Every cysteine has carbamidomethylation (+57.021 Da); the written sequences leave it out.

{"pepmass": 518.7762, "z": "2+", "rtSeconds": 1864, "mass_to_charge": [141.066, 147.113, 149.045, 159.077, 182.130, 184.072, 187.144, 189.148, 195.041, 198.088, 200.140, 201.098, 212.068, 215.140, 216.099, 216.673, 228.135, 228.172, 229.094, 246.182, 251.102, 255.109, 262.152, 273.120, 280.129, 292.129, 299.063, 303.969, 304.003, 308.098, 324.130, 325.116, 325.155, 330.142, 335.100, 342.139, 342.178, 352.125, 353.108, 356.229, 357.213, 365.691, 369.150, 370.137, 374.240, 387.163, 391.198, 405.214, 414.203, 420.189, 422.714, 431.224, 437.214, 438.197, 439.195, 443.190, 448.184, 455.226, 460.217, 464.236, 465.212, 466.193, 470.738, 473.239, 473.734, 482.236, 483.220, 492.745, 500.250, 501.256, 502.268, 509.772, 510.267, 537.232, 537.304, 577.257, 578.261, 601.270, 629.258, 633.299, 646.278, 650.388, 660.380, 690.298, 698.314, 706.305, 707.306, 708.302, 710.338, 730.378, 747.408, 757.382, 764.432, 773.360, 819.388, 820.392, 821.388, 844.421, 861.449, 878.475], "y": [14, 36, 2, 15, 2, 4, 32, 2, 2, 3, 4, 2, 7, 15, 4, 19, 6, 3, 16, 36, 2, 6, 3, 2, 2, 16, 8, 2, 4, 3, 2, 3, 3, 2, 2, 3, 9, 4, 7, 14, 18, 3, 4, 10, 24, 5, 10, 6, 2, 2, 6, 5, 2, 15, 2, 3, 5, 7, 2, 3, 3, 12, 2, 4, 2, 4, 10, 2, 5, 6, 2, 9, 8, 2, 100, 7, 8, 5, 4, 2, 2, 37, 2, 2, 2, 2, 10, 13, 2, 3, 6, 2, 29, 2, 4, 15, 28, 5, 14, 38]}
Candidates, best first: {"GTNNLYQVK": "very strong, 99%"}
PTMs: none
Theoretical neutral mass: 1035.5349 Da
Intensity explained: 61%
Backbone bonds with an ion: 7 of 8
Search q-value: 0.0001
Protein: Rod cGMP-specific 3',5'-cyclic phosphodiesterase subunit beta isoform X1 (pde6b, A0AC58IAR7)
Position in protein: 604-612
Order taken from the database: G1-T2
Labelled peaks: 537.304 (y4) | 878.475 (y7) | 650.388 (y5) | 246.182 (y2) | 147.113 (y1) | 764.432 (y6) | 374.240 (y3) | 357.213 (y3-NH3) | 292.129 (int YQ) | 229.094 (int NN) | 159.077 (b2) | 861.449 (y7-NH3) | 141.066 (b2-H2O) | 356.229 (y3-H2O) | 370.137 (b4-NH3) | 391.198 (int NLY) | 483.220 (b5-NH3) | 342.178 (int NNL) | 509.772 (parent-H2O 2+) | 510.267 (parent-NH3 2+) | 747.408 (y6-NH3) | 255.109 (b3-H2O) | 228.135 (int NL) | 405.214 (int LYQ) | 500.250 (b5) | 431.224 (y7-NH3 2+) | 387.163 (b4) | 200.140 (int NL-CO) | 482.236 (b5-H2O) | 369.150 (b4-H2O) | 216.099 (int TN) | 228.172 (y2-H2O) | 198.088 (int TN-H2O) | 273.120 (b3) | 201.098 (int NN-CO) | 773.360 (b7-H2O) | 330.142 (int TNN) | 646.278 (b6-NH3)

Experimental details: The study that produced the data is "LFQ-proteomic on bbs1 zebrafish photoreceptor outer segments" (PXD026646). The material is from Danio rerio. Sample details: material: photoreceptor outer segments (retina); genotype: bbs1 knockout; time: adult, 5 months; extract: sucrose gradient enriched outer segments. The proteins had been digested by trypsin. The instrument was Q Exactive HF, and the fragmentation method was HCD.